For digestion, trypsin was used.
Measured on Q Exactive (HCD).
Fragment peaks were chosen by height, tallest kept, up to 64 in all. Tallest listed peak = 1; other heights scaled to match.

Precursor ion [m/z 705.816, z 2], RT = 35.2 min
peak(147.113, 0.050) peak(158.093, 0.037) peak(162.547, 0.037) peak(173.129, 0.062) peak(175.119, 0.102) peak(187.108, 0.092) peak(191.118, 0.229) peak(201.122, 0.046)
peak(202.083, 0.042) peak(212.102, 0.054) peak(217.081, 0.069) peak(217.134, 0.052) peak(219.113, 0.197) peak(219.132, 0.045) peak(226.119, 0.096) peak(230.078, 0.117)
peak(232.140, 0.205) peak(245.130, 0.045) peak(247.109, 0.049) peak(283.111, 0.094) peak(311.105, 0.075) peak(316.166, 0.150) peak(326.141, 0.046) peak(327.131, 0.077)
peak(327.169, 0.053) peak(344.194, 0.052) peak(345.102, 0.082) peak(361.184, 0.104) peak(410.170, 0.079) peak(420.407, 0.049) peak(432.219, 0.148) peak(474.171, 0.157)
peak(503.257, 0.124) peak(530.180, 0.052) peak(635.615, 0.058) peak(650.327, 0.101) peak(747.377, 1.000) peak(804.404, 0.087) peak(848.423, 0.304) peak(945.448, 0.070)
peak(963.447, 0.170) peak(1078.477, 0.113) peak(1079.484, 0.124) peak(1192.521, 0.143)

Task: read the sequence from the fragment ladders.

The precursor at m/z 705.816 with charge 2+ has a neutral mass of 1409.617 Da.

y series read C-terminus first; origin at water plus a proton (19.018):
y1 175.119: +156.101 = R
y2 232.140: +57.021 = G
y3 361.184: +129.044 = E
y4 432.219: +71.035 = A
y5 503.257: +71.038 = A
y6 650.327: +147.070 = F
y7 747.377: +97.050 = P
y8 848.423: +101.046 = T
y9 963.447: +115.024 = D
y10 1078.477: +115.030 = D
y11 1192.521: +114.044 = N
Mass difference, last y ion to MH+: 218.10 = maybe A + F; order not shown

Combined: [218.10]NDDTPFAAEGR. These steps give only the mass of each gap.

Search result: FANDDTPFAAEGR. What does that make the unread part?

- FA: calculated 218.106, observed 218.10
Its calculated mass is 1409.621 Da, and the precursor gives 1409.617.

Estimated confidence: confident
Marked peaks: 158.093 = y1-NH3, 175.119 = y1, 191.118 = a2, 202.083 = internal ND-CO, 217.081 = internal DT, 217.134 = internal PF-CO, 219.113 = b2, 230.078 = internal ND, 232.140 = y2, 245.130 = internal PF, 316.166 = internal PFA, 345.102 = internal NDD, 361.184 = y3, 432.219 = y4, 503.257 = y5, 650.327 = y6, 747.377 = y7, 848.423 = y8, 945.448 = y9-H2O, 963.447 = y9, 1078.477 = y10, 1079.484 = y10+i, 1192.521 = y11